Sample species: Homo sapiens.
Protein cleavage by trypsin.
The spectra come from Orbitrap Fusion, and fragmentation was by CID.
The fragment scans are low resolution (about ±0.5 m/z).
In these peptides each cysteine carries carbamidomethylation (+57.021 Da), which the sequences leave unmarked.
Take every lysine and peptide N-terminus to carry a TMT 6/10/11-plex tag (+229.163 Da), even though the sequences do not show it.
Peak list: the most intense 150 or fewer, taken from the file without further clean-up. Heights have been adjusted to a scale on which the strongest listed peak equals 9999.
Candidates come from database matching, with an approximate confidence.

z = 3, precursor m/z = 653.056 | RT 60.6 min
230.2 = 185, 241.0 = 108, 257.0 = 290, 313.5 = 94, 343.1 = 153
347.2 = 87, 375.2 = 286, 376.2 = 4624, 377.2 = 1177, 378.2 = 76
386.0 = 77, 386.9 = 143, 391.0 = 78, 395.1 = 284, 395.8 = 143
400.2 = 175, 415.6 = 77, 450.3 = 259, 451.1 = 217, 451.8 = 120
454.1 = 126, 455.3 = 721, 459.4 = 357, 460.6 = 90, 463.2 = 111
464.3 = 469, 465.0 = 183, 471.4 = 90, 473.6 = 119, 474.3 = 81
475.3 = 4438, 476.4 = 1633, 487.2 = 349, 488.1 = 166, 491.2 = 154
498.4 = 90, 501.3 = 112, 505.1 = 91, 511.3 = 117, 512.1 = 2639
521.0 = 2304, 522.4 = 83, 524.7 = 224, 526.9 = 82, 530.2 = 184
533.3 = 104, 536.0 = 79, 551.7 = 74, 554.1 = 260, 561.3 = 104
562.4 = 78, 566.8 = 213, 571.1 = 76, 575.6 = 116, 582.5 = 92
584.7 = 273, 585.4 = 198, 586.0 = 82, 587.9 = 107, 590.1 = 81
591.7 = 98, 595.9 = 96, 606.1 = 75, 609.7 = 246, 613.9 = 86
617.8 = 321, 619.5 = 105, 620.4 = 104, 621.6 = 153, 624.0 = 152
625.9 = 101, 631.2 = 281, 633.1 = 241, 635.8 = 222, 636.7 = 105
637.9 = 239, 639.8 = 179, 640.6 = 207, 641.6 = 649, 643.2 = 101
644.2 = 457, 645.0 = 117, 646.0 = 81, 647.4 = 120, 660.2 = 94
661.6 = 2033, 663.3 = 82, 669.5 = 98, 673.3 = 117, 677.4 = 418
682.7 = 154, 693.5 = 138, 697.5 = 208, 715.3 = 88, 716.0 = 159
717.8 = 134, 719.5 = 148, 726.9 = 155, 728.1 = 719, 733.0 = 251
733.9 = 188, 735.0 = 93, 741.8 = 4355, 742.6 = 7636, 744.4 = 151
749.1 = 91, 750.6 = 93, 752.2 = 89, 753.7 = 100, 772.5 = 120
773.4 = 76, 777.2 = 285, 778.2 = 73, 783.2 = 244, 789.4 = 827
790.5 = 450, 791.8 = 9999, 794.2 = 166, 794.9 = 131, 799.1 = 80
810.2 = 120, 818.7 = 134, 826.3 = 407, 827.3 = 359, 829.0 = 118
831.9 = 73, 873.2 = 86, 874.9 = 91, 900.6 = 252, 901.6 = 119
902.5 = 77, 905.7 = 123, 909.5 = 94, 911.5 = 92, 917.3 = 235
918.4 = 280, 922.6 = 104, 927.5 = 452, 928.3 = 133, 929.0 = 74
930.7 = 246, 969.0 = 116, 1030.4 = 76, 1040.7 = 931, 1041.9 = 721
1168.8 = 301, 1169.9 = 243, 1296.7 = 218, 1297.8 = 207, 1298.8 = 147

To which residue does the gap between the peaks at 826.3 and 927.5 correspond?
The gap amounts to 101.2; the matching residue is threonine (T) at residue mass 101.0.

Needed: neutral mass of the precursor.
Result 1956.146 Da; calc: (m/z − 1.00728) × 3.

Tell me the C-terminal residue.
Lysine, i.e. K.

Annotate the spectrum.
y1 at 376.2; y2 at 475.3; y4 at 789.4; y4++ at 395.1; y5 at 917.3; b3 at 487.2; b5 at 697.5; b6 at 826.3; b7 at 927.5; b7++ at 464.3; b8++ at 521.0; b9++ at 584.7; b10 at 1296.7; b11++ at 741.8; b12++ at 791.8; b7-H2O++ at 455.3; b8-H2O++ or b8-NH3++ at 512.1; y1 isotope at 377.2; y2 isotope at 476.4; y4 isotope at 790.5; b7 isotope at 928.3; b10 isotope at 1297.8

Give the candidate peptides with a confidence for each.
GLSPLETLQQWVK
Reliability: near certain

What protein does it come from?
Tonsoku-like protein (TONSL, Q96HA7), residues 631 to 643.

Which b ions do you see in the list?
b3, b5, b6, b7, b8, b9, b10, b11 and b12.

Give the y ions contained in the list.
y1, y2, y4 and y5.

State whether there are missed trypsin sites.
Count: 0.